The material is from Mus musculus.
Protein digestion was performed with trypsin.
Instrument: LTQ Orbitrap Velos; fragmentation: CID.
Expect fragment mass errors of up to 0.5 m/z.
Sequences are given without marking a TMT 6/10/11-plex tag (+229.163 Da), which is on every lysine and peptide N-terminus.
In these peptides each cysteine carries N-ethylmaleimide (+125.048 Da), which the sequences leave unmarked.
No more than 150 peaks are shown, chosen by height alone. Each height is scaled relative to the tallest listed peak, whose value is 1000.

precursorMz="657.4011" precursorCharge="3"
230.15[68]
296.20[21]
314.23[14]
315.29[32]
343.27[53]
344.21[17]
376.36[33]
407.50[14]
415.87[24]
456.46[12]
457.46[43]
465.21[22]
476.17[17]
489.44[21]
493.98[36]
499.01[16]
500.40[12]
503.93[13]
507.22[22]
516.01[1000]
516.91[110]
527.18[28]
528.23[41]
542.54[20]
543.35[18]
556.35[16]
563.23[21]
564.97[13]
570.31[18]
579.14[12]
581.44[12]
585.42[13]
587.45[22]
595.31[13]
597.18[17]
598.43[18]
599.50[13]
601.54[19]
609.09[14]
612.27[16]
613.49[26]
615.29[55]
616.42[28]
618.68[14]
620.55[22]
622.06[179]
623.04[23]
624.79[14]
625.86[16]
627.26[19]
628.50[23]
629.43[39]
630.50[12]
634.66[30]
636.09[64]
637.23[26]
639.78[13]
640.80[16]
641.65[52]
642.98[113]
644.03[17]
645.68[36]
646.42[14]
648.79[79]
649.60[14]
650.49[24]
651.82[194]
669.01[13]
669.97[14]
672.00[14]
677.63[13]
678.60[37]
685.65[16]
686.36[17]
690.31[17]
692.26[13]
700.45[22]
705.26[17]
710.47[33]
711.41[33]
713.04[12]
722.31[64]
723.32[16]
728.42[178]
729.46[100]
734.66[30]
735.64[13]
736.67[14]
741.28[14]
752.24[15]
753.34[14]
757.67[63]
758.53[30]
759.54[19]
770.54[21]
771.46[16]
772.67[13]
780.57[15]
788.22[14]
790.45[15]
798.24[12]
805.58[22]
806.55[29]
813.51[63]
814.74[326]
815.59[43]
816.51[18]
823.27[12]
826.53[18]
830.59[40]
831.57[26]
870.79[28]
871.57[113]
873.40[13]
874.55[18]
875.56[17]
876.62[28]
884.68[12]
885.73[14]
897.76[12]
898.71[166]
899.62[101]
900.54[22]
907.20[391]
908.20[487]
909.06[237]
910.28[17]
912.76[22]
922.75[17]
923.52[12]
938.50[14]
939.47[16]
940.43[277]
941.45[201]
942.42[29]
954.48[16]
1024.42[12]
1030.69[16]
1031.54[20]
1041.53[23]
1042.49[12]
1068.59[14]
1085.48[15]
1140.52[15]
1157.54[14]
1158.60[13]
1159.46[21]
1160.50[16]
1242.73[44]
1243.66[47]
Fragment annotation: 830.59 = y5 | 516.01 = y7++ +TV | 1242.73 = y9 +PD | 622.06 = y9++ | 678.60 = y10++ +L | 814.74 = y13++ +NAS | 343.27 = b1 +L | 528.23 = b3 +NA | 615.29 = b4 +S | 728.42 = b5 +L | 940.43 = b7 +PD | 1041.53 = b8 +T | 898.71 = b13++ | 813.51 = y5-NH3 | 710.47 = b5-H2O | 315.29 = a1 | 616.42 = b4 13C | 729.46 = b5 13C | 831.57 = y5 13C | 941.45 = b7 13C | 1042.49 = b8 13C
Candidates: {"LNASLPDTVGQLKR": "99%"}
Chemical formula: C81[13C]8H154N22[15N]2O25; Theoretical neutral mass: 1969.1726 Da; Share of listed intensity explained: 40%; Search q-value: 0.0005